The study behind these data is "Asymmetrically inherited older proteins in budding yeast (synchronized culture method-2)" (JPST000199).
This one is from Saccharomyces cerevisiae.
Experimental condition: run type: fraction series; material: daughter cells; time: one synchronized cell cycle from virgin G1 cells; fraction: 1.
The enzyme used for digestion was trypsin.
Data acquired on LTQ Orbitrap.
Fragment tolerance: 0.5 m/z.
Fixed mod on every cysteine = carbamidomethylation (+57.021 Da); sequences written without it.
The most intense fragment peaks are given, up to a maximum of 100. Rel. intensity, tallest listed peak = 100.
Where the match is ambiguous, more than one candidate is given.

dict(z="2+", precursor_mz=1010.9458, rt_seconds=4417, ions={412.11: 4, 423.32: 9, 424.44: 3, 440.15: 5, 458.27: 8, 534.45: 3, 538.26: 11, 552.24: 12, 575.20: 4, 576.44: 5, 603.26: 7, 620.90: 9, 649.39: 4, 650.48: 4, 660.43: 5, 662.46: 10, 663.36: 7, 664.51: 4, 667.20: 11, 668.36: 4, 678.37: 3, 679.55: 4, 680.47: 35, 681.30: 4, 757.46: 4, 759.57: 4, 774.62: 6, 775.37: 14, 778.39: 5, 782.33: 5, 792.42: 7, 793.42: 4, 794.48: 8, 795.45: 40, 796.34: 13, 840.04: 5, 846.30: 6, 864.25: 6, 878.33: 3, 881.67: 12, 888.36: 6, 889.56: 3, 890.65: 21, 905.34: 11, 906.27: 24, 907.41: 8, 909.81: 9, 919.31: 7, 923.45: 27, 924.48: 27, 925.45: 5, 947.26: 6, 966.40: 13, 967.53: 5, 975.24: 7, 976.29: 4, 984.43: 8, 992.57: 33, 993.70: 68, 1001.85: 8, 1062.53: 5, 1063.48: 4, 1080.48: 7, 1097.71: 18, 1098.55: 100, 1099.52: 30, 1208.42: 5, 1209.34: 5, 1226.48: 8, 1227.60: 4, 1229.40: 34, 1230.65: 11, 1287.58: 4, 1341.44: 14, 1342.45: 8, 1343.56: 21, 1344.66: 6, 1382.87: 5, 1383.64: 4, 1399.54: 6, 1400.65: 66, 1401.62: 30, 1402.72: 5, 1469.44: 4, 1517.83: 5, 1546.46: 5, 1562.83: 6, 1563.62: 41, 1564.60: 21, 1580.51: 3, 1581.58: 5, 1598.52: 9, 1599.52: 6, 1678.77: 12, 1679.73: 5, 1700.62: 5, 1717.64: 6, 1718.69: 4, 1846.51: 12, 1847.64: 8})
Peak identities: {"423.32": "y(3)", "424.44": "y(3) isotope", "440.15": "b(5)-H2O", "458.27": "b(5)", "534.45": "y(4)-H2O", "552.24": "y(4)", "603.26": "b(6)-H2O", "660.43": "b(7)-H2O", "662.46": "y(5)-H2O", "678.37": "b(7)", "680.47": "y(5)", "681.30": "y(5) isotope", "775.37": "b(8)-NH3", "778.39": "y(6)-NH3", "782.33": "y(13)^2+", "792.42": "b(8)", "793.42": "b(8) isotope", "795.45": "y(6)", "796.34": "y(6) isotope", "840.04": "y(14)^2+", "881.67": "y(15)-H2O^2+", "890.65": "y(15)^2+", "905.34": "b(9)-H2O", "923.45": "b(9)", "992.57": "b(10)-H2O", "1097.71": "b(11)", "1098.55": "y(9)", "1099.52": "y(9) isotope", "1208.42": "b(12)-H2O", "1226.48": "b(12)", "1227.60": "b(12) isotope", "1229.40": "y(10)", "1341.44": "b(13)", "1342.45": "b(13) isotope", "1343.56": "y(11)", "1344.66": "y(11) isotope", "1400.65": "y(12)", "1401.62": "y(12) isotope", "1469.44": "b(14)", "1563.62": "y(13)", "1564.60": "y(13) isotope", "1580.51": "b(15)-H2O", "1581.58": "b(15)-NH3", "1598.52": "b(15)", "1599.52": "b(15) isotope", "1678.77": "y(14)", "1679.73": "y(14) isotope"}
Likeliest peptide: AGITDYGNMSSEDQELER(+6)
Posterior probability: 0.99
Calculated mass: 2019.8787 Da; Mass error: -0.8 ppm; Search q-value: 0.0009; From protein: Transcription elongation factor SPT6 (SPT6, P23615); Protein positions: 331-348; Protein's organism: Saccharomyces cerevisiae; Residues the ladder does not order: A1-I3, L16-R18